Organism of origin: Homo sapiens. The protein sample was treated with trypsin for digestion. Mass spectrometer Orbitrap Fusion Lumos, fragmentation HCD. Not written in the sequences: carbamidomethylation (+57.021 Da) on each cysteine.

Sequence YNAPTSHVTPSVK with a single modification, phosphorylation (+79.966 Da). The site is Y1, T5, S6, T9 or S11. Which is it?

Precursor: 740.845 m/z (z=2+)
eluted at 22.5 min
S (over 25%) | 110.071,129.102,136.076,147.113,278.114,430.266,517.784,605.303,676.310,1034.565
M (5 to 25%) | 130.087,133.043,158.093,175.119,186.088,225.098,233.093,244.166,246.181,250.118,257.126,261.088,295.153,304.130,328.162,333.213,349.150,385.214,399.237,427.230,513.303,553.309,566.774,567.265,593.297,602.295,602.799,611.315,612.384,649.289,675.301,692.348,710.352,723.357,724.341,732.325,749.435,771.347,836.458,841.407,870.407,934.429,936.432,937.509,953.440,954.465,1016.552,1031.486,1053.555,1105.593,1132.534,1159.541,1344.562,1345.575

y3 at 333.213 and y4 at 430.266 will fit T9 but will not fit S11. What is seen for y6 at 710.352, b7 at 771.347 and b8 at 870.407 fits T9 and does not fit S6. The assignment to T9 agrees with y6 at 710.352, b7 at 771.347 and b8 at 870.407, while the assignment to T5 does not. T9 carries the modification: YNAPTSHVT(ph)PSVK.

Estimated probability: 99%
Identified fragments:
mz,ion
278.114,b2
136.076,immonium Y
430.266,y4
1034.565,y10-H3PO4
147.113,y1
517.784,y10-H3PO4++
110.071,immonium H
129.102,y1-H2O
566.774,y10++
130.087,y1-NH3
349.150,b3
513.303,y5-H3PO4
953.440,b9-H3PO4
261.088,b2-NH3
1132.534,y10
246.181,y2
937.509,y9-H3PO4
250.118,a2
553.309,y11-H3PO4++
1105.593,y11-H3PO4
836.458,y8-H3PO4
186.088,int(NA)
602.799,y11++ isotope
602.295,y11++
749.435,y7-H3PO4
870.407,b8
732.325,prec-NH3++
158.093,int(NA-CO)
710.352,y6
771.347,b7
333.213,y3
225.098,int(SH)